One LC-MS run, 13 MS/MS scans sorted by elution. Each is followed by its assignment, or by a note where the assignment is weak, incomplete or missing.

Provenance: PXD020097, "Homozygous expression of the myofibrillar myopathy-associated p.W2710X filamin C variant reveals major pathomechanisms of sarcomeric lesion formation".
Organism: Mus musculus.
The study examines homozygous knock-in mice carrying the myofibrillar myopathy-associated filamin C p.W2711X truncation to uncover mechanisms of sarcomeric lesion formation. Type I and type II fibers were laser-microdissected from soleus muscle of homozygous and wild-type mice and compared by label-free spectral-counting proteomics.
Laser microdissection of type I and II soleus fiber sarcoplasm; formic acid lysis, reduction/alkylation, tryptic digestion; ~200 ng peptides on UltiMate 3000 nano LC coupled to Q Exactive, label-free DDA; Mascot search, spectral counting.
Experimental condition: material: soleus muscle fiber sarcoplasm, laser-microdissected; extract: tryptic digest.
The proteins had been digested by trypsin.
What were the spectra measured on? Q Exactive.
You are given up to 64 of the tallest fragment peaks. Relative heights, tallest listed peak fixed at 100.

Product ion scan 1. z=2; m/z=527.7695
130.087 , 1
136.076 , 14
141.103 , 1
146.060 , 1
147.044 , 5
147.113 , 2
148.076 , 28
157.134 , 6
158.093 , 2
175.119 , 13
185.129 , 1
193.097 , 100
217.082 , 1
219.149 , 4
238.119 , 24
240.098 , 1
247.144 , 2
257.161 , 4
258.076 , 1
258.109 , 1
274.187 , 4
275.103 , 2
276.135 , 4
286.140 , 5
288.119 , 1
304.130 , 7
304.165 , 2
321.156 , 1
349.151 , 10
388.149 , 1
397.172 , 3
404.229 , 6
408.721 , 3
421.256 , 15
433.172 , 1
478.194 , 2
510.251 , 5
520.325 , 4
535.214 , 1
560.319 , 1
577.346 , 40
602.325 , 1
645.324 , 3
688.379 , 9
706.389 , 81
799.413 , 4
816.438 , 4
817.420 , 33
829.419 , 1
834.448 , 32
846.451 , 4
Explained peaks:
175.119: y1 +R
274.187: y2 +V
421.256: y3 +F
520.325: y4 +V
577.346: y5 +G
706.389: y6 +E
834.448: y7 +Q
349.151: b2 +(cam)-YQ
478.194: b3 +E
535.214: b4 +G
158.093: y1-NH3
257.161: y2-NH3
404.229: y3-NH3
560.319: y5-NH3
688.379: y6-H2O
816.438: y7-H2O
817.420: y7-NH3
408.721: y7-H2O^2
193.097: a1
321.156: a2
219.149: VF-CO internal
240.098: QE-H2O internal
247.144: VF internal
258.109: QE internal
286.140: EGV internal
304.165: GVF internal
136.076: Imm-Y
Assignment: (cam)-YQEGVFVR
Confidence: probable
Modified residues: carbamidomethylation on the N-terminus
Intensity explained: 78%

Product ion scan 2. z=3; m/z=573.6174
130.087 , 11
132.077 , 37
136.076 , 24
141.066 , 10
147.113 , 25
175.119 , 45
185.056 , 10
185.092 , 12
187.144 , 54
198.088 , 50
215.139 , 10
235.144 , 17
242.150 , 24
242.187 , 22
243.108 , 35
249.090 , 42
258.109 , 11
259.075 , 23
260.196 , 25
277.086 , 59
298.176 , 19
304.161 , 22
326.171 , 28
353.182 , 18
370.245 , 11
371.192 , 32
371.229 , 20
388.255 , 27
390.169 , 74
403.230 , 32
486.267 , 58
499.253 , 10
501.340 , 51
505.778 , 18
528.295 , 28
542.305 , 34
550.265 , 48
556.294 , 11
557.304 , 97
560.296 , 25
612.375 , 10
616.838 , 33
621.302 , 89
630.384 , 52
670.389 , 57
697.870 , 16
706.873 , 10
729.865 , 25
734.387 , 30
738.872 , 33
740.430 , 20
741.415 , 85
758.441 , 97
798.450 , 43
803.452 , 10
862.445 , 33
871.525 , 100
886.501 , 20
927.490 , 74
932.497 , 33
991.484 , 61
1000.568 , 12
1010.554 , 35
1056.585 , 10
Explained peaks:
175.119: y1 +R
304.161: y2 +E
403.230: y3 +V
550.265: y4 +M(ox)
621.302: y5 +A
734.387: y6 +L
862.445: y7 +Q
991.484: y8 +E
560.296: y9^2 +K
616.838: y10^2 +L
738.872: y12^2 +ED
243.108: b2 +(cam)-GQ
486.267: y4-CH4SO
557.304: y5-CH4SO
670.389: y6-CH4SO
798.450: y7-CH4SO
927.490: y8-CH4SO
528.295: y9-CH4SO^2
706.873: y12-CH4SO^2
729.865: y12-H2O^2
353.182: EQL-H2O internal
371.192: EQL internal
371.229: LKE internal
Assignment: (cam)-GQEDLKEQLAM(ox)VER
Confidence: favoured

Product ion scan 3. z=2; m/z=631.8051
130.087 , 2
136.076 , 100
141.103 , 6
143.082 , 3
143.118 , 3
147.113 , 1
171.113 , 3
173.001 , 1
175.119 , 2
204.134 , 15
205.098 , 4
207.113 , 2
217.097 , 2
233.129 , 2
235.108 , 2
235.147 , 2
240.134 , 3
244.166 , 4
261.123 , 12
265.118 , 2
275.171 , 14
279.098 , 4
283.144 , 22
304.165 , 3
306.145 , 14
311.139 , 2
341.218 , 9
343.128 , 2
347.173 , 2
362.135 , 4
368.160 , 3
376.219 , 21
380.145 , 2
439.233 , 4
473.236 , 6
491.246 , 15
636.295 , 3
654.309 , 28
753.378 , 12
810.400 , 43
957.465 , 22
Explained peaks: -
Assignment: none found

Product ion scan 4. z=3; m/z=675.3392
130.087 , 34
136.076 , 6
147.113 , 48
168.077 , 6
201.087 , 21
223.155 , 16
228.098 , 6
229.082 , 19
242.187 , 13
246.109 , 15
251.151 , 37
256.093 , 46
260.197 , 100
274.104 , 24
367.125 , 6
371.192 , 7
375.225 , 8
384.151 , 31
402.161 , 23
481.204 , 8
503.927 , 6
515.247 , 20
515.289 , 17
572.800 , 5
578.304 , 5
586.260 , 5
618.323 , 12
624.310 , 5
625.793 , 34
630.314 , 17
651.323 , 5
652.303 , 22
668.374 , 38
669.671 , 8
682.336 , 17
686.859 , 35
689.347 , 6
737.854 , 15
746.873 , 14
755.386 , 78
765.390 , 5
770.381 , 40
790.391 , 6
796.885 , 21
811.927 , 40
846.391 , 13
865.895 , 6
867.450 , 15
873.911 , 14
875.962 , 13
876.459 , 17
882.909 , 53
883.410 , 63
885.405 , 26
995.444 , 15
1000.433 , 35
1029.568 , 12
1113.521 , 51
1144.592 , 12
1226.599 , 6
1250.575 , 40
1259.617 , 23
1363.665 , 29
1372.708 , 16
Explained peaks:
147.113: y1 +K
260.197: y2 +L
375.225: y3 +D
689.347: y6 +GQE
1029.568: y9 +ALR
515.289: y9^2
1144.592: y10 +D
572.800: y10^2
1259.617: y11 +D
630.314: y11^2
1372.708: y12 +L
686.859: y12^2
755.386: y13^2 +H
811.927: y14^2 +L
875.962: y15^2 +Q
274.104: b2 +(cam)-DT
402.161: b3 +Q
515.247: b4 +L
652.303: b5 +H
765.390: b6 +L
995.444: b8 +DD
882.909: b15^2
130.087: y1-NH3
242.187: y2-H2O
746.873: y13-NH3^2
867.450: y15-NH3^2
256.093: b2-H2O
384.151: b3-H2O
873.911: b15-H2O^2
246.109: a2
624.310: a5
669.671: precursor-NH3^3
223.155: LH-CO internal
251.151: LH internal
481.204: HLDD internal
876.459: y15^2+i
883.410: b15^2+i
Assignment: (cam)-DTQLHLDDALRGQEDLK
Confidence: favoured

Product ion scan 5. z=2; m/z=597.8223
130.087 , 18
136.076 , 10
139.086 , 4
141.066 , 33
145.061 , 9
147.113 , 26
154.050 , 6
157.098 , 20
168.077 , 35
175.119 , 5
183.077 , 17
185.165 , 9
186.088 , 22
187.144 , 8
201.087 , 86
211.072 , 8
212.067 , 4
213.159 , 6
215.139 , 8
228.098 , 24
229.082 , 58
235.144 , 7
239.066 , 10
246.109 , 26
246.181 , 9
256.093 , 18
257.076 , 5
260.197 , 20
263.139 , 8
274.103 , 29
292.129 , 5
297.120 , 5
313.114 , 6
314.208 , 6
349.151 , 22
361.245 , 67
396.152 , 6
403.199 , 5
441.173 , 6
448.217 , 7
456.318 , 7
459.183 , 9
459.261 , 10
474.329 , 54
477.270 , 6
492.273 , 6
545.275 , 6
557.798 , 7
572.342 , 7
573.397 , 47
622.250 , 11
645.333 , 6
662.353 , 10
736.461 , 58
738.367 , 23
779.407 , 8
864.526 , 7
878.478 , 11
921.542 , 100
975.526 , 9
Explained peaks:
147.113: y1 +K
260.197: y2 +L
361.245: y3 +T
474.329: y4 +L
573.397: y5 +V
736.461: y6 +Y
864.526: y7 +Q
921.542: y8 +G
274.103: b2 +(cam)-DT
459.183: b4 +GQ
622.250: b5 +Y
130.087: y1-NH3
456.318: y4-H2O
256.093: b2-H2O
313.114: b3-H2O
441.173: b4-H2O
145.061: a1
246.109: a2
185.165: VL-CO internal
186.088: GQ internal
187.144: LT-CO internal
213.159: VL internal
215.139: LT internal
235.144: YV-CO internal
263.139: YV internal
292.129: QY internal
314.208: VLT internal
349.151: GQY internal
448.217: GQYV internal
477.270: YVLT internal
136.076: Imm-Y
Assignment: (cam)-DTGQYVLTLK
Confidence: uncertain
Not ruled out: D(cam)TGQYVLTLK - outside chance
These differ only in where the modification sits.

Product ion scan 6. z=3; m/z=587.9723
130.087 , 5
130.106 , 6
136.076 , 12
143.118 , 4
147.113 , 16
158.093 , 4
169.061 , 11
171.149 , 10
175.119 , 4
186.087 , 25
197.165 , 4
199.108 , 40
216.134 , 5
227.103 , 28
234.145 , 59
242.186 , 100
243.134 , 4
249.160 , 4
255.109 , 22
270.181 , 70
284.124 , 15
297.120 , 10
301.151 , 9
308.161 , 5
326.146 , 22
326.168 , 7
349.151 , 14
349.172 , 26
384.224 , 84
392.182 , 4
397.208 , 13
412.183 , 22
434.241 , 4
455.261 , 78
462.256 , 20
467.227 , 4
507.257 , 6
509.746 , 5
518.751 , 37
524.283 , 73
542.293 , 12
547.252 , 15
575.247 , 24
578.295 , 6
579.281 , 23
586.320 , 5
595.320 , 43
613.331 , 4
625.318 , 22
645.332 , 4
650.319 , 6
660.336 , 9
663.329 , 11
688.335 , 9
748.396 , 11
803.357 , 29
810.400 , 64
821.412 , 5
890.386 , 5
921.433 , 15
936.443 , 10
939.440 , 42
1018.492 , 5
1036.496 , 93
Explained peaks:
147.113: y1 +K
234.145: y2 +S
349.172: y3 +D
462.256: y4 +I
625.318: y5 +Y
810.400: y7 +GQ
939.440: y8 +E
1036.496: y9 +P
518.751: y9^2
270.181: b2 +(cam)-VL
384.224: b3 +N
455.261: b4 +A
542.293: b5 +S
613.331: b6 +A
130.087: y1-NH3
216.134: y2-H2O
921.433: y8-H2O
1018.492: y9-H2O
509.746: y9-H2O^2
524.283: b5-H2O
595.320: b6-H2O
242.186: a2
158.093: NA-CO internal
186.087: NA internal
199.108: PE-CO internal
227.103: PE internal
284.124: PEG internal
349.151: GQY internal
392.182: YID internal
397.208: IPEG internal
412.183: PEGQ internal
575.247: PEGQY internal
688.335: PEGQYI internal
136.076: Imm-Y
Assignment: (cam)-VLNASAIPEGQYIDSK
Confidence: favoured

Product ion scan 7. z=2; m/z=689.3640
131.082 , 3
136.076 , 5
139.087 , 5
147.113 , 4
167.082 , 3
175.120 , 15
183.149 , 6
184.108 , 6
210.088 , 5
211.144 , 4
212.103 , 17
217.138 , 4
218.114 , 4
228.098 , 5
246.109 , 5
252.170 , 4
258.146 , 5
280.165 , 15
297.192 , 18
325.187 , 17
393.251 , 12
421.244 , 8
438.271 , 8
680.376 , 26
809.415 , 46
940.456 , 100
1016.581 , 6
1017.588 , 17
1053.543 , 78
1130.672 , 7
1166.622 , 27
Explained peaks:
175.120: y1 +R
680.376: y5
809.415: y6 +E
940.456: y7 +M
1053.543: y8 +L
1166.622: y9 +I
212.103: b2 +(cam)-GP
325.187: b3 +I
438.271: b4 +L
184.108: a2
297.192: a3
183.149: PI-CO internal
211.144: PI internal
136.076: Imm-Y
Assignment: (cam)-GPILMELQTYR
Confidence: favoured

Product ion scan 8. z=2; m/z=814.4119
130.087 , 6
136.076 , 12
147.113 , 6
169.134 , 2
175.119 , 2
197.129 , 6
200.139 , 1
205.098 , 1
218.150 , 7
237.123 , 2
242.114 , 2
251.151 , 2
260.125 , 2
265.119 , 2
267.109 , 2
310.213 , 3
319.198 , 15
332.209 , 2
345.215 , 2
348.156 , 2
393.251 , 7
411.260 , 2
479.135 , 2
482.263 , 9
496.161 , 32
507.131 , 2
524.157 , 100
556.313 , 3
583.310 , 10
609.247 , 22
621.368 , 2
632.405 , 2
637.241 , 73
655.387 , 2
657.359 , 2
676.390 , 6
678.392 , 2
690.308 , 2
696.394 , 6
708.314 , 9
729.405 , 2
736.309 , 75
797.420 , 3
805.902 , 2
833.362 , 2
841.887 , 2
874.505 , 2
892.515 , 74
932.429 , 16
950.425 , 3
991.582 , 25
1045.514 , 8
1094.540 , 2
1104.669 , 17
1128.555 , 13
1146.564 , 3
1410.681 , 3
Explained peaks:
147.113: y1 +K
218.150: y2 +A
319.198: y3 +T
482.263: y4 +Y
583.310: y5 +T
696.394: y6 +L
892.515: y8 +PV
991.582: y9 +V
1104.669: y10 +L
621.368: y11^2 +H
524.157: b4
637.241: b5 +L
736.309: b6 +V
833.362: b7 +P
932.429: b8 +V
1045.514: b9 +L
1146.564: b10 +T
1410.681: b12 +YT
130.087: y1-NH3
200.139: y2-H2O
874.505: y8-H2O
507.131: b4-NH3
1128.555: b10-H2O
496.161: a4
609.247: a5
708.314: a6
805.902: precursor-NH3^2
169.134: VP-CO internal
197.129: VP internal
237.123: TY-CO internal
251.151: HL internal
265.119: TY internal
267.109: EH internal
310.213: LVP internal
411.260: PVLT internal
136.076: Imm-Y
Assignment: C(cam)N(-nh3)EHLVPVLTYTAK
Confidence: favoured

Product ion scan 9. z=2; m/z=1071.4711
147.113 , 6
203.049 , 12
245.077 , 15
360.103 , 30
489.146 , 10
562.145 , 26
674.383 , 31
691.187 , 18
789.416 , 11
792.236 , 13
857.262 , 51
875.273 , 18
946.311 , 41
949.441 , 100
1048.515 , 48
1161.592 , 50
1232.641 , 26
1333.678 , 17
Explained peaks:
147.113: y1 +K
674.383: y7
789.416: y8 +D
949.441: y9 +C(cam)
1048.515: y10 +V
1161.592: y11 +L
1232.641: y12 +A
1333.678: y13 +T
245.077: DE internal
360.103: DDE internal
Assignment: MC(cam)DDEGTTALVC(cam)DNGSGLVK
Confidence: probable
Modified residues: carbamidomethylation on C2 and carbamidomethylation on C12
Intensity explained: 64%

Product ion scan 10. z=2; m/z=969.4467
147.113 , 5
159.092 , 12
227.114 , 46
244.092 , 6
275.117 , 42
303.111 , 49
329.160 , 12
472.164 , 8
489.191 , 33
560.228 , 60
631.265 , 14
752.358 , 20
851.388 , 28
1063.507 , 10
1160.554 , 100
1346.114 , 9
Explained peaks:
147.113: y1 +K
752.358: y7
1063.507: y10 +PDV
1160.554: y11 +P
303.111: b2 +(cam)-NM
489.191: b3 +W
560.228: b4 +A
631.265: b5 +A
472.164: b3-NH3
275.117: a2
329.160: WAA internal
159.092: Imm-W
Assignment: (cam)-NMWAAFPPDVGGNVDYK
Confidence: favoured

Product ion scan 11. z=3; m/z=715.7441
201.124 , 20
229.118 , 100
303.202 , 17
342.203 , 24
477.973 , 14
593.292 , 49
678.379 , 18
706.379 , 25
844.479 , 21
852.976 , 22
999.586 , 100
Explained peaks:
303.202: y2 +K(fo)K
999.586: y9
852.976: y16^2
229.118: b2 +VE
342.203: b3 +L
844.479: y16-NH3^2
201.124: a2
593.292: PPTPAE internal
Assignment: VELVPPTPAEIPTAIQSVK(fo)K
Confidence: outside chance

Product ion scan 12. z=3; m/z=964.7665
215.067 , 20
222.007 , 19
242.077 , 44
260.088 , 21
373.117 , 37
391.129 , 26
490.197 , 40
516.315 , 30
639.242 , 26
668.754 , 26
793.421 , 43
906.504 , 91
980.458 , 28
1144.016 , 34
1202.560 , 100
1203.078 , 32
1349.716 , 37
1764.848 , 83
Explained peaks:
516.315: y4
793.421: y6 +NY
906.504: y7 +I
1349.716: y12
260.088: b2 +(cam)-DS
391.129: b3 +M
490.197: b4 +V
1144.016: y20-NH3^2
242.077: b2-H2O
373.117: b3-H2O
Assignment: (cam)-DSMVVC(cam)WGHPDSDGGSEIINYIVER
Confidence: uncertain

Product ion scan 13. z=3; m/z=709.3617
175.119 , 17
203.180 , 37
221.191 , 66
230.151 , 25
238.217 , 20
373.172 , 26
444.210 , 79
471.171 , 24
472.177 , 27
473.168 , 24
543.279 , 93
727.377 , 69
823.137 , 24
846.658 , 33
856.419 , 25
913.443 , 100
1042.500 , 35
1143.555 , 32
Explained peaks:
175.119: y1 +R
727.377: y5
856.419: y6 +E
913.443: y7 +G
373.172: b3 +(cam)-SLD
444.210: b4 +A
543.279: b5 +V
230.151: a2
Assignment: (cam)-SLDAVITNLTQGEEYLFR
Confidence: uncertain